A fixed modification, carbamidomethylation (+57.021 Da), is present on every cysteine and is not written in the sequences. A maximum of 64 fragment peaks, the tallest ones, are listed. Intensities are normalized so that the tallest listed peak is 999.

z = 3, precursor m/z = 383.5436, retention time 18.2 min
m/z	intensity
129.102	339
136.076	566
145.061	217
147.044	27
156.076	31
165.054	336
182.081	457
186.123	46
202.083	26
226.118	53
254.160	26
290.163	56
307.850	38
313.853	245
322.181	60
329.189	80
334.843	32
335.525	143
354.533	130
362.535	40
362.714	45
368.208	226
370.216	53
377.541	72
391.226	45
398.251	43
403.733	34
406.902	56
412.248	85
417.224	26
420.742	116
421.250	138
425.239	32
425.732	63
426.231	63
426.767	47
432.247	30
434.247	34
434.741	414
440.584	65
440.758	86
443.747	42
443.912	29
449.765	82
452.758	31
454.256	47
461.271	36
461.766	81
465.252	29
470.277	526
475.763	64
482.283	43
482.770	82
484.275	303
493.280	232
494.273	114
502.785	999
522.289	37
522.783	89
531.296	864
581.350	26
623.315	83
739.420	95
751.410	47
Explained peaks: 136.076 is Y immonium, 145.061 is b2, 182.081 is y1, 186.123 is KG internal, 254.160 is PR internal, 335.525 is y8^3, 354.533 is y9^3, 370.216 is b7^2, 377.541 is precursor-H2O^3, 425.732 is b8-H2O^2, 426.231 is b8-NH3^2, 434.741 is b8^2, 454.256 is y7^2, 475.763 is b9-NH3^2, 484.275 is b9^2, 494.273 is y8-NH3^2, 502.785 is y8^2, 522.289 is y9-H2O^2, 522.783 is y9-NH3^2, 531.296 is y9^2, 623.315 is y5, 751.410 is y6
Matches: {"SGPRKGREVY": "99%"}
Theoretical neutral mass: 1147.6098 Da; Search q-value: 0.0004; Protein match: Large ribosomal subunit protein eL18 (RPL18, Q07020); Taxon: Homo sapiens; Precursor neutral mass: 1147.609 Da; Order not shown by the fragments: G6-R7

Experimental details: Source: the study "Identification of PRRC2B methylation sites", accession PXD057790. organism=Homo sapiens. Enzyme: chymotrypsin. Mass spectrometer Q Exactive, fragmentation HCD.